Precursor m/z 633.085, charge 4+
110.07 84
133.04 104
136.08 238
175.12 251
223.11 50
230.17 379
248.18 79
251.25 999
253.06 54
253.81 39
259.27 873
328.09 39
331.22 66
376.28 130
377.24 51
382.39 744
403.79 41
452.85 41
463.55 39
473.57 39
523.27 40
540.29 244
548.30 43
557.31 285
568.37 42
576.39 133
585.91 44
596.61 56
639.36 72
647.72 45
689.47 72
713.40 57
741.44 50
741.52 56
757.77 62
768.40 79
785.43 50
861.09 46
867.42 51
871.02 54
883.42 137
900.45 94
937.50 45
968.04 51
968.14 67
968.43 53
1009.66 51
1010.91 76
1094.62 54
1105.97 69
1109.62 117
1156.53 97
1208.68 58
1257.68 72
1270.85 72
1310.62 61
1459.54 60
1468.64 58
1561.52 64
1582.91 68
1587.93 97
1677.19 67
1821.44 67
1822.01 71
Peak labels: 230.17: tag ion | 557.31: y4 | 175.12: y1 | 540.29: y4-NH3 | 136.08: imm. Y | 883.42: y7-NH3 | 133.04: imm. C(cam) | 1156.53: y9-NH3 | 900.45: y7 | 768.40: y6-NH3 | 639.36: y5-NH3 | 1257.68: b7 | 331.22: y2 | 1094.62: b6 | 377.24: b1
Candidates:
- (tmt)-FK(tmt)SGSEYVC(cam)IDEVPERR: 99%
Modifications: a TMT 6/10/11-plex tag on the N-terminus, a TMT 6/10/11-plex tag on K2 and carbamidomethylation on C9
Intensity explained: 29%
Cleavages seen: 7 of 16
Species: Mytilus galloprovincialis
Observed mass: 2528.311 Da
Order taken from the database: K2-E6, V8-I10, D11-V13, P14-E15

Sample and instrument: Organism(s): Mytilus galloprovincialis. Experimental condition: run type: fraction series; material: gills; mixed conditions: control, solvent control (acetone) and TDCPP 10 µg/L at 7 and 28 days; extract: high pH reversed-phase peptide fraction; fraction: fraction 5. Proteins were subjected to digestion with trypsin. For these measurements the instrument was LTQ Orbitrap Elite.